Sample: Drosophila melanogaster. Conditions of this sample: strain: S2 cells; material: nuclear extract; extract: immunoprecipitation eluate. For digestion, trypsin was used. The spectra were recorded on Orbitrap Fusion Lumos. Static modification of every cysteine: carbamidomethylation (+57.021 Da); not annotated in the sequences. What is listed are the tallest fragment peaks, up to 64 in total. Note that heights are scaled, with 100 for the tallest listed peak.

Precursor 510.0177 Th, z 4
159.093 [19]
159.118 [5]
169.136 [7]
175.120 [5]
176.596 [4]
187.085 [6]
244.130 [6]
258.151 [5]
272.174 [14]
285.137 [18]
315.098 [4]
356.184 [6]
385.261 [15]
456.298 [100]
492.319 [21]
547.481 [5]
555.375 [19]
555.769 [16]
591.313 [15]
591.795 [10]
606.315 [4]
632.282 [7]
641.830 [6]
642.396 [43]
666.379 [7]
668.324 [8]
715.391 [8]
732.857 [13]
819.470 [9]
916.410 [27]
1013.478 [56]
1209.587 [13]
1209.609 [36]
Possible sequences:
#1 FHAFFHEPPVWSVALPR, secure
Modifications: none
Formula: C101H137N25O21
Calculated mass: 2036.0421 Da
Intensity explained: 67%
Cleavages seen: 11 of 16
Protein: Heat shock protein 22 (Hsp22, P02515)
Position in protein: 24-40
Organism: Drosophila melanogaster
Measured neutral mass: 2036.042 Da
Peptide ends: one end was not made by the enzyme
Peak assignments: {"159.093": "imm W", "175.120": "y1", "272.174": "y2", "285.137": "b2", "385.261": "y3", "456.298": "y4", "555.375": "y5", "555.769": "b9(2+)", "642.396": "y6", "732.857": "b12-H2O(2+)", "916.410": "b7", "1013.478": "b8", "1209.587": "b10"}